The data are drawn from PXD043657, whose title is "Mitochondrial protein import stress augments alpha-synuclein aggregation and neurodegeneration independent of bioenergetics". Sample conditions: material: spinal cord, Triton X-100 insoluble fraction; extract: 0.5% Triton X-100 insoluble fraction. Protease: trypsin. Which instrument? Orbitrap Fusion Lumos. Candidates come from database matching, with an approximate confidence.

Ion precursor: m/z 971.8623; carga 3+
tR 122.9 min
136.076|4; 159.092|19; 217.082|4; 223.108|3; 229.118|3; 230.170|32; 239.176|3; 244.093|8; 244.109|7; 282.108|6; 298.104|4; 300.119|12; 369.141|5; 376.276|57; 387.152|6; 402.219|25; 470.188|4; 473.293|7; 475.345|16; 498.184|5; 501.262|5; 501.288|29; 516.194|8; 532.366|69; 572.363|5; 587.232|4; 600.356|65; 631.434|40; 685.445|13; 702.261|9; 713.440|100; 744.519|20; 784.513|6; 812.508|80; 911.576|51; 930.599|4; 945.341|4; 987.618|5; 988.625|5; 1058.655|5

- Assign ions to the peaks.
  376.276 -> y1 +K(+229.16), 475.345 -> y2 +V, 532.366 -> y3 +G, 631.434 -> y4 +V, 744.519 -> y5 +L, 930.599 -> y6 +W, 987.618 -> y7 +G, 1058.655 -> y8 +A, 402.219 -> b2 +(+229.16)-GD, 501.288 -> b3 +V, 600.356 -> b4 +V, 713.440 -> b5 +L, 812.508 -> b6 +V, 911.576 -> b7 +V, 473.293 -> a3, 572.363 -> a4, 685.445 -> a5, 784.513 -> a6, 217.082 -> int SE, 244.093 -> int DQ, 244.109 -> int GW, 282.108 -> int PSD-H2O, 300.119 -> int PSD, 387.152 -> int PSDS, 516.194 -> int PSDSE, 587.232 -> int PSDSEA, 159.092 -> imm(W), 230.170 -> tag ion, 988.625 -> y7+i

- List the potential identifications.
  (+229.16)-GDVVLVVPSDSEADQDAGWLVGVK(+229.16)
ID confidence: confident

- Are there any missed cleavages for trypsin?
  Missed sites: 0.